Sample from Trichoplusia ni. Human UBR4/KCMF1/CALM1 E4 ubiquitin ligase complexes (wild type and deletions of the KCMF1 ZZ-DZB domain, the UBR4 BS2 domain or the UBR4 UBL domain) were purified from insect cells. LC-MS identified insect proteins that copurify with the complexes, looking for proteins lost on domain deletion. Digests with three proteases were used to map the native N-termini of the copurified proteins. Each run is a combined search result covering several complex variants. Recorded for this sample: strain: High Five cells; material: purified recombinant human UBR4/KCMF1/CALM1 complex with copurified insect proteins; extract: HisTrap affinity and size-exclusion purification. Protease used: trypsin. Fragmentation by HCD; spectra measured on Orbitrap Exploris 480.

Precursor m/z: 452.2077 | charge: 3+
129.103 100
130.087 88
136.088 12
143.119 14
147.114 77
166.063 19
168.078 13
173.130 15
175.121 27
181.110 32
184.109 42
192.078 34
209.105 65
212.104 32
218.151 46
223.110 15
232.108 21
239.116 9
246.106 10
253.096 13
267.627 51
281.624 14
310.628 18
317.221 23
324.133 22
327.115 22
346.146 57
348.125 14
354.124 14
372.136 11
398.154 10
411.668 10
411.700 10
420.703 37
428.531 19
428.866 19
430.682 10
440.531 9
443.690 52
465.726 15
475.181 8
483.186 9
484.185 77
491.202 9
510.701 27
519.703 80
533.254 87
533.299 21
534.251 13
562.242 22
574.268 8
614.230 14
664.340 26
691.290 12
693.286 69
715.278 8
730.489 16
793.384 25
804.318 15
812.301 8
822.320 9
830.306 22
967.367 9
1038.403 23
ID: AHDTHEMTDVAK (0.99)
Modified residues: none
Elemental formula: C55H87N17O21S
Error: +2.2 ppm
Share of listed intensity explained: 52%
Bonds covered: 10 of 11
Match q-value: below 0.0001
Measured neutral mass: 1353.601 Da
Annotation:
129.103 100 y1-18
130.087 88 y1-17
136.088 12 none
143.119 14 none
147.114 77 y1
166.063 19 none
168.078 13 none
173.130 15 none
175.121 27 none
181.110 32 a2
184.109 42 none
192.078 34 none
209.105 65 b2
212.104 32 none
218.151 46 y2
223.110 15 none
232.108 21 none
239.116 9 int(TH)
246.106 10 none
253.096 13 int(HD)
267.627 51 none
281.624 14 b5^2
310.628 18 none
317.221 23 y3
324.133 22 b3
327.115 22 none
346.146 57 b6^2
348.125 14 int(MTD)
354.124 14 none
372.136 11 none
398.154 10 int(HEM)
411.668 10 b7^2
411.700 10 none
420.703 37 none
428.531 19 y11^3
428.866 19 y11^3 M+1
430.682 10 none
440.531 9 none
443.690 52 none
465.726 15 y8^2
475.181 8 none
483.186 9 int(DTHE)
484.185 77 none
491.202 9 int(HDTH)
510.701 27 b9-18^2
519.703 80 b9^2
533.254 87 none
533.299 21 y5
534.251 13 none
562.242 22 b5
574.268 8 none
614.230 14 none
664.340 26 y6
691.290 12 b6
693.286 69 none
715.278 8 none
730.489 16 none
793.384 25 y7
804.318 15 b7-18
812.301 8 none
822.320 9 b7
830.306 22 none
967.367 9 none
1038.403 23 b9